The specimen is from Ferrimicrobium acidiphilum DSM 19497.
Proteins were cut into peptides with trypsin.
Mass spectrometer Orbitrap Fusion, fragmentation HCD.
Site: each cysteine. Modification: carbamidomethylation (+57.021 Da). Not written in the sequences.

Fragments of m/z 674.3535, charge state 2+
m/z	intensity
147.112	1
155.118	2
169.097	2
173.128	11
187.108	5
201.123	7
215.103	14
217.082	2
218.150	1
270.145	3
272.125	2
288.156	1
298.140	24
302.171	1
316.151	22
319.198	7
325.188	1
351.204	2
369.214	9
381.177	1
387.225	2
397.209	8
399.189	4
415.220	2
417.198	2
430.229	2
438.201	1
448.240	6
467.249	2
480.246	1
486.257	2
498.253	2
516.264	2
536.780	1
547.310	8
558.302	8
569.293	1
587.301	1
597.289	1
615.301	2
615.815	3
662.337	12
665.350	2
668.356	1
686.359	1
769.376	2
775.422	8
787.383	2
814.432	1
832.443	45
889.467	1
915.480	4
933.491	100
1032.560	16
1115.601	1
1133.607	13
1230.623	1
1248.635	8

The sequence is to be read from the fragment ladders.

The neutral mass of the precursor (m/z 674.3535, 2+) is 1346.692 Da.

We read the y series from the C-terminus, starting from water plus a proton (19.018):
y1 147.112: +128.094 = K
y2 218.150: +71.038 = A
y3 319.198: +101.048 = T
y4 448.240: +129.042 = E
y5 547.310: +99.070 = V
y6 662.337: +115.027 = D
y7 775.422: +113.085 = L/I
y8 832.443: +57.021 = G
y9 933.491: +101.048 = T
y10 1032.560: +99.069 = V
y11 1133.607: +101.047 = T
y12 1248.635: +115.028 = D
Step from the final y ion to the whole peptide (MH+): 99.06 = V

Series: b; read from: N-terminus; start: a proton (1.007):
b2 215.103: +214.096 = a gap that fits D + V (order open)
b3 316.151: +101.048 = T
b4 415.220: +99.069 = V
b5 516.264: +101.044 = T

VDTVTGLDVETAK, calculated mass 1346.693 Da, is the peptide that was matched. Caveat: nothing in these steps tells L from I.

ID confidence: firm, 99%
Peaks accounted for:
  147.11 y1
  218.15 y2
  319.20 y3
  448.24 y4
  547.31 y5
  662.34 y6
  775.42 y7
  832.44 y8
  933.49 y9
  467.25 y9(2+)
  1032.56 y10
  1133.61 y11
  1248.64 y12
  215.10 b2
  316.15 b3
  415.22 b4
  516.26 b5
  201.12 y2-NH3
  302.17 y3-NH3
  430.23 y4-H2O
  814.43 y8-H2O
  915.48 y9-H2O
  1115.60 y11-H2O
  558.30 y11-H2O(2+)
  1230.62 y12-H2O
  615.82 y12-H2O(2+)
  298.14 b3-H2O
  397.21 b4-H2O
  498.25 b5-H2O
  187.11 a2
  288.16 a3
  387.23 a4
  665.35 p-H2O(2+)
  217.08 int(DT)
  417.20 int(DTVT)